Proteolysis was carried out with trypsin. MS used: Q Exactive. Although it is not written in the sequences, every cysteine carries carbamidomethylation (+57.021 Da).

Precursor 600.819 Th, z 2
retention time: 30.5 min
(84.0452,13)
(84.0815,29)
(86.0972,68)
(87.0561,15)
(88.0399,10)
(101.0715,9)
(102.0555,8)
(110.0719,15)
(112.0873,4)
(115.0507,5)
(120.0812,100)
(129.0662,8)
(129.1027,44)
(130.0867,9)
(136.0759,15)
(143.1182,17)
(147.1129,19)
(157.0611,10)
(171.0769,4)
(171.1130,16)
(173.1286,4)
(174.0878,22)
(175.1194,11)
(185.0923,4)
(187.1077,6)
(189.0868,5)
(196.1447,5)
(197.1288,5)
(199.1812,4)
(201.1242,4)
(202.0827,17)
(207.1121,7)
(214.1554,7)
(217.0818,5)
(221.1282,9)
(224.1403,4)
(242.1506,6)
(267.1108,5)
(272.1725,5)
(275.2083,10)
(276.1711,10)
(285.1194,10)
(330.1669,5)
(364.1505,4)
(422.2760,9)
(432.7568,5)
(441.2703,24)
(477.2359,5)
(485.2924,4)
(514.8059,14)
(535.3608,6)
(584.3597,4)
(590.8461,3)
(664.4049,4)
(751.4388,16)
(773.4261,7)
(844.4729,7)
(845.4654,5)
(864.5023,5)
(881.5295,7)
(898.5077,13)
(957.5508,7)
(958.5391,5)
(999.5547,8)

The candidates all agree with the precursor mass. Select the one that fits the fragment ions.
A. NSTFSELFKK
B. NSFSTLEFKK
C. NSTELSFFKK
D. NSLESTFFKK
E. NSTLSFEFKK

Choose A, NSTFSELFKK.

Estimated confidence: high, 99%
Annotation:
147.11 y1
275.21 y2
422.28 y3
535.36 y4
664.40 y5
751.44 y6
898.51 y7
999.55 y8
202.08 b2
129.10 y1-H2O
130.09 y1-NH3
285.12 b3-H2O
87.06 a1
174.09 a2
171.08 int(ST-H2O)
189.09 int(ST)
217.08 int(SE)
276.17 int(FK)
330.17 int(SEL)
364.15 int(FSE)
477.24 int(FSEL)
84.05 immonium E-H2O
84.08 immonium K-NH3
86.10 immonium L/I
102.06 immonium E
120.08 immonium F